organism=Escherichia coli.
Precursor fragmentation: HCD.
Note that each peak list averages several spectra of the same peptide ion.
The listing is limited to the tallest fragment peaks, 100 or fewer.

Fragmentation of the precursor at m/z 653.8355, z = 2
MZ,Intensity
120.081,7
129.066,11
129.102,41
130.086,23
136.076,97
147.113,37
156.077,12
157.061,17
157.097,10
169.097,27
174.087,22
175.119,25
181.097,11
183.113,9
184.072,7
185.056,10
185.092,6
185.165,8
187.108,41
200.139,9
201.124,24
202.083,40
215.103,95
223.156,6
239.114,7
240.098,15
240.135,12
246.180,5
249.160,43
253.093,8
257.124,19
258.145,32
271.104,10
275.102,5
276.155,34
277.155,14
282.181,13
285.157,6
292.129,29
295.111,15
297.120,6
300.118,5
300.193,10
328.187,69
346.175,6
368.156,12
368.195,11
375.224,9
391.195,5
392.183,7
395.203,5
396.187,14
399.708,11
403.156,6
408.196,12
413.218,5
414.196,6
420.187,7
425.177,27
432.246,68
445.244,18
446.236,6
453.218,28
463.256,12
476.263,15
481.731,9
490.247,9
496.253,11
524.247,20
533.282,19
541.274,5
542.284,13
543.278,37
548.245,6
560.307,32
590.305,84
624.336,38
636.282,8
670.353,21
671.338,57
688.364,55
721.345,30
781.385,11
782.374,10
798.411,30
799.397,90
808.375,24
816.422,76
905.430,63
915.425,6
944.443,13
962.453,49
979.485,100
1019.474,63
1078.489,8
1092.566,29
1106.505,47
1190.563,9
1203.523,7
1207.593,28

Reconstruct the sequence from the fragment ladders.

The 2+ precursor ion, m/z 653.8355, has neutral mass 1305.656 Da.

y-ion ladder, read starting at the C-terminus, from H2O plus a proton (19.018):
y1 147.113: +128.095 = K
y2 276.155: +129.042 = E
y3 375.224: +99.069 = V
y4 432.246: +57.022 = G
y5 560.307: +128.061 = Q
y6 688.364: +128.057 = Q
y7 816.422: +128.058 = Q
y8 979.485: +163.063 = Y
y9 1092.566: +113.081 = L/I
y10 1207.593: +115.027 = D
Mass difference, last y ion to MH+: 99.07 = V

We read the b series from the N-terminus, starting from a proton (1.007):
b2 215.103: +214.096 = a gap that could be D + V
b3 328.187: +113.084 = L/I

Answer: the peptide is VDLYQQQGVEK, with calculated mass 1305.656 Da. The masses do not tell L from I, so that choice is not read from the ladders.

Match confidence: confident
Interpreted peaks:
y1+: 147.113
y2+: 276.155
y3+: 375.224
y4+: 432.246
y5+: 560.307
y6+: 688.364
y7+: 816.422
y8+: 979.485
y8++: 490.247
y9+: 1092.566
y10+: 1207.593
b2+: 215.103
b3+: 328.187
y1-H2O+: 129.102
y1-NH3+: 130.086
y2-H2O+: 258.145
y5-NH3+: 543.278
y6-H2O+: 670.353
y6-NH3+: 671.338
y7-H2O+: 798.411
y7-NH3+: 799.397
y7-H2O++: 399.708
y8-NH3+: 962.453
y8-NH3++: 481.731
y10-NH3+: 1190.563
b8-NH3+: 915.425
a2+: 187.108
a3+: 300.193
internal-GV: 157.097
internal-LY-CO: 249.160
internal-QQ: 257.124
internal-LY: 277.155
internal-QGV: 285.157
internal-YQ: 292.129
internal-DLY: 392.183
internal-QQGV: 413.218
internal-QGVE: 414.196
internal-YQQ: 420.187
internal-YQQQ: 548.245
Imm-Y: 136.076